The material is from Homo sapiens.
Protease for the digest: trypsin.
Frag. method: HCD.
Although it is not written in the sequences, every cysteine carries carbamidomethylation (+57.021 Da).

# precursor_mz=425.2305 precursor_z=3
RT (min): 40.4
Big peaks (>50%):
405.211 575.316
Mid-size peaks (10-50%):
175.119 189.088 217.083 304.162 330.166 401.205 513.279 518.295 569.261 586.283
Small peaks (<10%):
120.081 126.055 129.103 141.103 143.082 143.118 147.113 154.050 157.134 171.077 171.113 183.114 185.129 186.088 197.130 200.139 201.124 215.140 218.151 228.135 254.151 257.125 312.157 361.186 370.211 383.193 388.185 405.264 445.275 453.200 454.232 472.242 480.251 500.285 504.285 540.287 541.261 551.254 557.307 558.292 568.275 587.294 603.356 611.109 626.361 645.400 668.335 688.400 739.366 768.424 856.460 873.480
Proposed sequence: SELAANLGLTER
Estimated probability: 0.99
Molecular formula: C53H92N16O20
Precursor mass error: +1.8 ppm
Source protein: Homeobox protein CDX-1 (CDX1, P47902)
Protein positions: 185-196
Taxon: Homo sapiens
Fragment assignments:
ion	m/z
y1	175.119
y2	304.162
y3	405.211
y4	518.295
y5	575.316
y6	688.400
y8	873.480
b2	217.083
b3	330.166
b4	401.205
b5	472.242
b6	586.283
y3-NH3	388.185
y4-H2O	500.285
y5-H2O	557.307
y5-NH3	558.292
y8-NH3	856.460
b3-H2O	312.157
b4-H2O	383.193
b5-H2O	454.232
b6-H2O	568.275
b6-NH3	569.261
b8-NH3	739.366
a2	189.088
internal-AA	143.082
internal-LG-CO	143.118
internal-LA-CO	157.134
internal-LG	171.113
internal-LA	185.129
internal-AN	186.088
internal-LT-H2O	197.130
internal-NL-CO	200.139
internal-LT	215.140
internal-NL	228.135
internal-AAN	257.125
internal-LAAN	370.211